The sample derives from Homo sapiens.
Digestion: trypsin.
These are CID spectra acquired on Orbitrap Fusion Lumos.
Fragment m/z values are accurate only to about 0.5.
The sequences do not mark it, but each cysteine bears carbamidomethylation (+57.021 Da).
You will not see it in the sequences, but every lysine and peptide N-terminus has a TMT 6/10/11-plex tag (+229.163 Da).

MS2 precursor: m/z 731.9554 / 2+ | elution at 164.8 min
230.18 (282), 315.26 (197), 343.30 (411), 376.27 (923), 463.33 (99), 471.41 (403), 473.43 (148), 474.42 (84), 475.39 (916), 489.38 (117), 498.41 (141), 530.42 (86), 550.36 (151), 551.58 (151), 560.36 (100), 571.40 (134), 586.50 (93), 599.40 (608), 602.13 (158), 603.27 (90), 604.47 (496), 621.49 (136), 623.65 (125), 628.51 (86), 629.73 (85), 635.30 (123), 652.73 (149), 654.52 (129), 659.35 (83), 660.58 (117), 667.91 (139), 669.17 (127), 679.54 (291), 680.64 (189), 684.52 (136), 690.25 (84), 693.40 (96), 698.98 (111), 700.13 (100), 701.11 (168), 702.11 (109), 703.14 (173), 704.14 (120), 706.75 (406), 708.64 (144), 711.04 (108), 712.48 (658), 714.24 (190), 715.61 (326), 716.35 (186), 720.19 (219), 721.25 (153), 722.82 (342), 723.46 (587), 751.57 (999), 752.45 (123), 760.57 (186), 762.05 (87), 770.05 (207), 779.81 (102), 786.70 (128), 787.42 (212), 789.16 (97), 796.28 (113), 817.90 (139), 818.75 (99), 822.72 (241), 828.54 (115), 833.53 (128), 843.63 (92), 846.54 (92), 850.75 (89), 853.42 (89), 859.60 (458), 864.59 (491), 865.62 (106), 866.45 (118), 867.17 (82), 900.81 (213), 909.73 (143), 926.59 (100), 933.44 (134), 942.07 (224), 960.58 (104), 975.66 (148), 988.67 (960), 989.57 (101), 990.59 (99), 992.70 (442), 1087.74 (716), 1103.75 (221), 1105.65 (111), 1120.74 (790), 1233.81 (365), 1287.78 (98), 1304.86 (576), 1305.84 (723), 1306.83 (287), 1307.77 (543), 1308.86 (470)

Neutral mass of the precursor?
Result 1461.896 Da; calc: (m/z − 1.00728) × 2.

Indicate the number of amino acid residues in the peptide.
The peptide has 8 residues.

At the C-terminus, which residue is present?
Lysine (K).

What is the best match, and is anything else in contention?
1) LQQLFEVK, probability 99%

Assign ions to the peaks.
751.57 is y4+, 988.67 is b6+, 376.27 is y1+ or y4++, 475.39 is y2+, 1120.74 is y7+, 1087.74 is b7+, 712.48 is b4+, 599.40 is b3+, 604.47 is y3+, 864.59 is y5+, 859.60 is b5+, 992.70 is y6+, 343.30 is b1+, 471.41 is b2+, 722.82 is prec-H2O++, 315.26 is a1+, 975.66 is y6-NH3+, 571.40 is a3+, 752.45 is y4+ M+1, 865.62 is y5+ M+1, 989.57 is b6+ M+1

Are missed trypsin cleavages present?
The peptide contains none.

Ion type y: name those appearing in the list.
y2, y3, y4, y5, y6 and y7.

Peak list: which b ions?
b1, b2, b3, b4, b5, b6 and b7.